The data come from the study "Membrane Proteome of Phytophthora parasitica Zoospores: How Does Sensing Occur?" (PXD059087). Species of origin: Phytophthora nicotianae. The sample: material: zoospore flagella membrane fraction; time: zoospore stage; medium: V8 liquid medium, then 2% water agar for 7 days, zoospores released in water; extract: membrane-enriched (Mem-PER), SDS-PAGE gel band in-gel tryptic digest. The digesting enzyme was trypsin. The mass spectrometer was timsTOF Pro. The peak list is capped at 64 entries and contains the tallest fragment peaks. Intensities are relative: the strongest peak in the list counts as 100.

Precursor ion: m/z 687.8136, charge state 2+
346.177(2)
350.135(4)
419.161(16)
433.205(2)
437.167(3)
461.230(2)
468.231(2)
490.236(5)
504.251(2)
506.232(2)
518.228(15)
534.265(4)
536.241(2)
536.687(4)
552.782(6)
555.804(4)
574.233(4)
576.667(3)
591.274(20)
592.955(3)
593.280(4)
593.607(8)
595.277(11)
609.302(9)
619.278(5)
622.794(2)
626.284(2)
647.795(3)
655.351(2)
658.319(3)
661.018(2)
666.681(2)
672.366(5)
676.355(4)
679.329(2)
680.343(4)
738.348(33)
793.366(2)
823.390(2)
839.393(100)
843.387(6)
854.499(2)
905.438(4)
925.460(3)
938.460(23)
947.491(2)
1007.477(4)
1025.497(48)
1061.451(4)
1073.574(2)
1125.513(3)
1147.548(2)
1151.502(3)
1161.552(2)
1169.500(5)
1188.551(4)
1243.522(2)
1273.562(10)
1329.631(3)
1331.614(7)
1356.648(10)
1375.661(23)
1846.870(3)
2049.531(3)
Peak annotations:
350.135  b3
419.161  b4-H2O
437.167  b4
504.251  y9-H2O++
518.228  b5-H2O
536.241  b5
591.274  y5
619.278  b6-H2O
738.348  y6
839.393  y7
938.460  y8
1007.477  y9-H2O
1025.497  y9
1188.551  y10
Interpretation: DAYSVTFGEETR (almost certain, 99%)
Error: +2.0 ppm; Stretches of unproven order: D1-A2, G8-R12